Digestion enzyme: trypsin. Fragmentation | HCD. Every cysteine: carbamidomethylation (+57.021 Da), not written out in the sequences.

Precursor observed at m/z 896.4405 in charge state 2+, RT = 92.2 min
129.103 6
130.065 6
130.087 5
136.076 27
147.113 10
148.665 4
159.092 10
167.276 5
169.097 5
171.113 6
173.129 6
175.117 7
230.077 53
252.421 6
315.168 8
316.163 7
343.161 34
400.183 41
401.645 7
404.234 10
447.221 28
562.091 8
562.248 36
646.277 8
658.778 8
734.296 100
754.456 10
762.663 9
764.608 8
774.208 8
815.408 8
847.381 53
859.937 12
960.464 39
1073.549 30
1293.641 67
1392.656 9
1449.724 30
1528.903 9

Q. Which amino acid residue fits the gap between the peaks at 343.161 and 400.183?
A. Between the peaks lies a gap of 57.022, matching glycine (G), for which the residue mass is 57.021.

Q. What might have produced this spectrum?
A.
1. NDLGVGYLLIGDN(deam)DNAK: 98%

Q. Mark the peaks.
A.
m/z 734.296: y7
m/z 1293.641: y12
m/z 230.077: b2
m/z 847.381: y8
m/z 400.183: b4
m/z 960.464: y9
m/z 562.248: y5
m/z 343.161: b3
m/z 1449.724: y14
m/z 1073.549: y10
m/z 447.221: y4
m/z 136.076: Imm-Y
m/z 147.113: y1
m/z 315.168: a3
m/z 129.103: y1-H2O
m/z 171.113: internal-LG
m/z 130.087: y1-NH3

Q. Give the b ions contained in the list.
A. b2, b3 and b4.

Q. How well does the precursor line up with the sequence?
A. Theoretical m/z 896.4416; mass error -1.2 ppm.

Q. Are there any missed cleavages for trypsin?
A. None.

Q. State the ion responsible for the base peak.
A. The peak at m/z 734.296 is assigned to y7, which represents the last 7 residues (GDNDNAK), charge 1+.